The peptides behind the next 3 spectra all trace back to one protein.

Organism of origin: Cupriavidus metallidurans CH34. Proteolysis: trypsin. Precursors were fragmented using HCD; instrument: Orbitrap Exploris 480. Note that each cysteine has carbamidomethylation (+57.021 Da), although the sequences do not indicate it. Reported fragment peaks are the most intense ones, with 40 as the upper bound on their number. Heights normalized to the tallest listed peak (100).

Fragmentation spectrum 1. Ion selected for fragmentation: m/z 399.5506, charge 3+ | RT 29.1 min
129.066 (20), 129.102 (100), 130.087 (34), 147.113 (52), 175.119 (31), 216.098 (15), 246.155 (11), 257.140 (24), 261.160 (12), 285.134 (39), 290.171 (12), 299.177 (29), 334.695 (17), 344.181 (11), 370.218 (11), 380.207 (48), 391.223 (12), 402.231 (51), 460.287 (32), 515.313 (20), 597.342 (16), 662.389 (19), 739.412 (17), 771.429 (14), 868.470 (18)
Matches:
1. TNLEAAHTIAR (secure)
Explained peaks: y(1) 175.119, y(2) 246.155, y(4) 460.287, y(5) 597.342, y(5)^2+ 299.177, y(6)^2+ 334.695, y(7)^2+ 370.218, y(8) 868.470, b(2) 216.098, y(5)-H2O^2+ 290.171

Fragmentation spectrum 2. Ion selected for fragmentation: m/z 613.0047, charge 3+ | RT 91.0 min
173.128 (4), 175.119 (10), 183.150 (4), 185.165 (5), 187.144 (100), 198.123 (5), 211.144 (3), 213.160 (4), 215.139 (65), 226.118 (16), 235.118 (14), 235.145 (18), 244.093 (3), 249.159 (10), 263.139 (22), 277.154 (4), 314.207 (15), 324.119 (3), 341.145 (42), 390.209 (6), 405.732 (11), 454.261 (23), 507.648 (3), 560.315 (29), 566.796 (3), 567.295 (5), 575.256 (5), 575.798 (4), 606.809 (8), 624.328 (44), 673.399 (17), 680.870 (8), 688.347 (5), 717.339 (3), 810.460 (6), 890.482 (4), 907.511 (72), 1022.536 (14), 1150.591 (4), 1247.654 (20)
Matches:
1. TLVYLPQDPHIGISQR (secure)
Explained peaks: y(1) 175.119, y(3) 390.209, y(5) 560.315, y(6) 673.399, y(7) 810.460, y(7)^2+ 405.732, y(8) 907.511, y(8)^2+ 454.261, y(9) 1022.536, y(10) 1150.591, y(10)^2+ 575.798, y(11) 1247.654, y(11)^2+ 624.328, y(12)^2+ 680.870, b(2) 215.139, b(3) 314.207, y(8)-NH3 890.482, y(10)-H2O^2+ 566.796, a(2) 187.144, LP-CO internal 183.150, LV-CO internal 185.165, PQ-CO internal 198.123, LP internal 211.144, LV internal 213.160, PQ internal 226.118, PH internal 235.118, VY-CO internal 235.145, QD internal 244.093, YL-CO internal 249.159, VY internal 263.139, YL internal 277.154, PQD internal 341.145, PQDPH internal 575.256

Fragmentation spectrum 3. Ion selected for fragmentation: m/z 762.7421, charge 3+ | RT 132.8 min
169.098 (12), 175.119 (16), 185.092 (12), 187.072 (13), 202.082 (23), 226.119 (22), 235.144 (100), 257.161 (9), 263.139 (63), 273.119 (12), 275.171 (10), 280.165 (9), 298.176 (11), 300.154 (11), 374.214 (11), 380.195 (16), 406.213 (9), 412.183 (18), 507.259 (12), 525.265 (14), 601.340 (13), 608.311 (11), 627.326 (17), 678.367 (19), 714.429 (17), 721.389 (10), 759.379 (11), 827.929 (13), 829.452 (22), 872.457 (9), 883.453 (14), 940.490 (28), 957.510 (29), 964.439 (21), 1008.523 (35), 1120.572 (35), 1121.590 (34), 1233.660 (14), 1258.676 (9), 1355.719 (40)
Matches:
1. SNATTLPAPSLLYQDLNLAQR (secure)
Explained peaks: y(1) 175.119, y(3) 374.214, y(5) 601.340, y(6) 714.429, y(7) 829.452, y(8) 957.510, y(9) 1120.572, y(10) 1233.660, b(2) 202.082, b(3) 273.119, PSL-H2O internal 280.165, PSL internal 298.176

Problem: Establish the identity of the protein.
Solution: Ribonuclease G (rng, Q1LQB2).

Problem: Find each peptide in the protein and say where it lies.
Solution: TLVYLPQDPHIGISQR (148-163), SNATTLPAPSLLYQDLNLAQR (219-239), TNLEAAHTIAR (344-354).

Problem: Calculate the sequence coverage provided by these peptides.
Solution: Residues covered: 48; residues in the protein: 510; coverage: 9%.